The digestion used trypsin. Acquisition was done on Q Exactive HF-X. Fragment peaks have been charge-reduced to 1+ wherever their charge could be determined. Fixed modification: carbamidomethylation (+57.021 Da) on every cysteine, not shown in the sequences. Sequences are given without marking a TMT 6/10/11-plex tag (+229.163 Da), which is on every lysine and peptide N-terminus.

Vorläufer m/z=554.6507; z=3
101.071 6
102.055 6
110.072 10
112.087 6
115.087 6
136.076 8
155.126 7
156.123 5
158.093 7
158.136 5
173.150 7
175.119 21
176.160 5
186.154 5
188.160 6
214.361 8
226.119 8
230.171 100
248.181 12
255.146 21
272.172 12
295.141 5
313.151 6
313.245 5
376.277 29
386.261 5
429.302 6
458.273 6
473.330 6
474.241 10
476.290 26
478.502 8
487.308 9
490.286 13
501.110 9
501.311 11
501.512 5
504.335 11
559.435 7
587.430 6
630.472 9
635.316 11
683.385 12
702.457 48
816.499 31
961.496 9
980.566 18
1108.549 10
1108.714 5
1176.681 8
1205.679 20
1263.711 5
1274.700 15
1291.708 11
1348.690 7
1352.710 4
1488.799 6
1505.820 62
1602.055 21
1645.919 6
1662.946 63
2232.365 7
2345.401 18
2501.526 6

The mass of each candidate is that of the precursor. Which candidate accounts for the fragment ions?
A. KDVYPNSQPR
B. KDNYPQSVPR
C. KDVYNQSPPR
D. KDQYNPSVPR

B - KDNYPQSVPR.

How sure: 99%
Matched peaks: 230.171 = whole tag, 702.457 = b2, 816.499 = b3, 175.119 = y1, 255.146 = y2-NH3, 490.286 = b4++, 683.385 = y6, 272.172 = y2, 1291.708 = b7, 136.076 = Y immonium, 158.093 = y1-NH3, 559.435 = a1, 112.087 = R-NH3 immonium, 101.071 = Q immonium, 458.273 = y4, 313.151 = internal PQS, 587.430 = b1, 1263.711 = a7, 295.141 = internal PQS-H2O